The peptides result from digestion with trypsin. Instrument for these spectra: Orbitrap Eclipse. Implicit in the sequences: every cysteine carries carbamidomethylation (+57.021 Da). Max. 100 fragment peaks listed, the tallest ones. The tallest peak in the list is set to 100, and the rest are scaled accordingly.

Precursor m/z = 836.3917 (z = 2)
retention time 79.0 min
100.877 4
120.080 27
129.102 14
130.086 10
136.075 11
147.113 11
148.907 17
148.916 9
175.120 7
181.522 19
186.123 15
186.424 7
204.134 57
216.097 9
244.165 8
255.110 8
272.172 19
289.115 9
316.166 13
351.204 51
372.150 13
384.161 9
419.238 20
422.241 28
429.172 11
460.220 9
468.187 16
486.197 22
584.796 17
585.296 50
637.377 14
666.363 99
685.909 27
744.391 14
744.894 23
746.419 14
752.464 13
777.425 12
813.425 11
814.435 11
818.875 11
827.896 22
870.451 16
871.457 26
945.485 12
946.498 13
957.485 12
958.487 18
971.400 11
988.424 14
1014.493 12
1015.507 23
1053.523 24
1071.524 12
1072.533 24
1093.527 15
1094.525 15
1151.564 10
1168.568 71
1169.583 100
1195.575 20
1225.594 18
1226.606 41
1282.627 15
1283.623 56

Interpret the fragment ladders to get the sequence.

Neutral mass 1670.769 Da (precursor m/z 836.3917, 2+).

y series, C-terminal residue first, counted from water plus a proton (19.018):
y1 147.113: +128.095 = K
y2 204.134: +57.021 = G
y3 351.204: +147.070 = F
y4 422.241: +71.037 = A
y6 666.363: +244.122 = a gap that could be F + P, or L/I + M
y7 813.425: +147.062 = F
y8 870.451: +57.026 = G
y9 957.485: +87.034 = S
y10 1014.493: +57.008 = G
y11 1071.524: +57.031 = G
y12 1168.568: +97.044 = P
y13 1225.594: +57.026 = G
y14 1282.627: +57.033 = G
MH+ minus the last y ion: 389.15 = an open gap

Putting the steps together: <389.15>GGPGGSGF<244.122>AFGK. This is not a full sequence.

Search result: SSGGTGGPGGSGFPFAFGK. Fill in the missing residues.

SSGGT accounts for the 389.15 gap (calc. 389.155).
PF accounts for the 244.122 gap (calc. 244.121).
The peptide's calculated mass is 1670.769 Da.

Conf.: 99%
Assignments: y6 666.363, y12 1168.568, y2 204.134, y3 351.204, y4 422.241, F immonium 120.080, y11-H2O 1053.523, b7-H2O 486.197, y13 1225.594, y12^2 584.796, y8 870.451, y14 1282.627, y2-H2O 186.123, y1-H2O 129.102, b13-H2O 988.424, int(PFA) 316.166, b5-H2O 372.150, y10 1014.493, y11 1071.524, y9 957.485, b6-H2O 429.172, y7 M+1 814.435, y1 147.113, y7 813.425, y12-NH3 1151.564, y1-NH3 130.086, b4 289.115, int(GGT) 216.097